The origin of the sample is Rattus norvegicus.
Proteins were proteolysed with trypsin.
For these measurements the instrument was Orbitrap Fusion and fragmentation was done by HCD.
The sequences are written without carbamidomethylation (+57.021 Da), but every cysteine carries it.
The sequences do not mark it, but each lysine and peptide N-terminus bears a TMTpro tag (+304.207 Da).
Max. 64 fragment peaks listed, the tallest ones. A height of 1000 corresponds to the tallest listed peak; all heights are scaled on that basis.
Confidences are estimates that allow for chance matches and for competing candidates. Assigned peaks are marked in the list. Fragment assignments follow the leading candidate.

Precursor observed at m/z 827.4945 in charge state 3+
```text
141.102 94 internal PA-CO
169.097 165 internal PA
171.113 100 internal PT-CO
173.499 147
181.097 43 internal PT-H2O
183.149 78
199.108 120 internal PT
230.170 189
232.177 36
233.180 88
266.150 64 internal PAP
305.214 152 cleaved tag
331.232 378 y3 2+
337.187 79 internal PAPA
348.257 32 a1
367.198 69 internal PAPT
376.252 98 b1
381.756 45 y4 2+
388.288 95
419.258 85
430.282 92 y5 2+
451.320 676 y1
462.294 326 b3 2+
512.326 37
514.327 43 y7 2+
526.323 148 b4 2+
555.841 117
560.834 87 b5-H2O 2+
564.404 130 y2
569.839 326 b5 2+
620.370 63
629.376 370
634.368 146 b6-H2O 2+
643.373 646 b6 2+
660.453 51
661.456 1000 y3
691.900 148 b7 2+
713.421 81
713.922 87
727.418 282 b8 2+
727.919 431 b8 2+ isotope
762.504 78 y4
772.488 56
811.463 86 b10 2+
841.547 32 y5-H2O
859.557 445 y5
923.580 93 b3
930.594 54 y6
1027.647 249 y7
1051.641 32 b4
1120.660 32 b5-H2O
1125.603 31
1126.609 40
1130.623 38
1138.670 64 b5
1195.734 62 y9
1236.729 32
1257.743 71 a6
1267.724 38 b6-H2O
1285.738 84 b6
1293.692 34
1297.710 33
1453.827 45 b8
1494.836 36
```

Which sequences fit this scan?
#1 AKDQSFPAPAPTPLK (0.99)

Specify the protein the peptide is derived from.
Microtubule-associated protein 6 (Map6, Q63560), residues 754 to 768.

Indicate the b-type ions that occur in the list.
b1, b3, b4, b5, b6, b7, b8 and b10.

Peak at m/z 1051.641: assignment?
For m/z 1051.641, the assignment is b4: the first 4 residues (AKDQ), charge 1+.

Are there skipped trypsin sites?
1 missed: after K2.